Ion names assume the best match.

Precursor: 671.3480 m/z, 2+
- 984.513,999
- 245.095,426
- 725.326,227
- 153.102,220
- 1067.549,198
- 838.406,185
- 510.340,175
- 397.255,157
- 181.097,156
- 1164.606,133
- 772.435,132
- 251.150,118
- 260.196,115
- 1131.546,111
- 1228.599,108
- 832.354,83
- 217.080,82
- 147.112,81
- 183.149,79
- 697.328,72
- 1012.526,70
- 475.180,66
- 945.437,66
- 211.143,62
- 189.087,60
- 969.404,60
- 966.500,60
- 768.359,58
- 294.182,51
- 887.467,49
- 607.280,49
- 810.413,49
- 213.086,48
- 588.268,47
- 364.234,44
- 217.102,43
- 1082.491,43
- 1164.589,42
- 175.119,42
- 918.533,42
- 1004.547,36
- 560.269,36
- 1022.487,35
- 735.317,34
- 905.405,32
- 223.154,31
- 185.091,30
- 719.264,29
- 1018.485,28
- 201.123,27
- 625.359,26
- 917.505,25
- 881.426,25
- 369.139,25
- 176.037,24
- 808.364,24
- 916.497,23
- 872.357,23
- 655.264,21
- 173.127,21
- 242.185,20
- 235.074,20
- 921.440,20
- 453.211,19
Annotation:
y1	147.112
y2	260.196
y3	397.255
y4	510.340
y5	625.359
y6	772.435
y7	887.467
y8	984.513
y9	1131.546
y10	1228.599
b2	211.143
b7	832.354
b8	945.437
b9	1082.491
y2-H2O	242.185
y8-H2O	966.500
y9-CH4SO	1067.549
y10-CH4SO	1164.606
b3-CH4SO	294.182
b7-CH4SO	768.359
a2	183.149
int. PD-CO	185.091
int. PD	213.086
int. PM(+15.99)-CO	217.102
int. LH-CO	223.154
int. PM(+15.99)	245.095
int. LH	251.150
int. LHL	364.234
int. PDFD	475.180
int. PDFDL	588.268
int. PM(+15.99)PDFD	719.264
int. PDFDLH	725.326
Best match: IPM(+15.99)PDFDLHLK
Probability: 0.99
Competing matches: -
Theoretical neutral mass: 1340.6799 Da | Explained intensity: 71% | Bonds covered: 10 of 10 | From protein: Neuroblast differentiation-associated protein AHNAK (AHNAK, Q09666) | Precursor neutral mass: 1340.681 Da | Residues the ladder does not order: none

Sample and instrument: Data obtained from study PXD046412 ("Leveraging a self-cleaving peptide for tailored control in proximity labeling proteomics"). The sample comes from Homo sapiens. Experimental condition: material: cells; extract: streptavidin pull-down of biotinylated proteins. The protease used was trypsin. These spectra were measured on Q Exactive HF. Charge deconvolution was applied to those fragments whose charge was readable.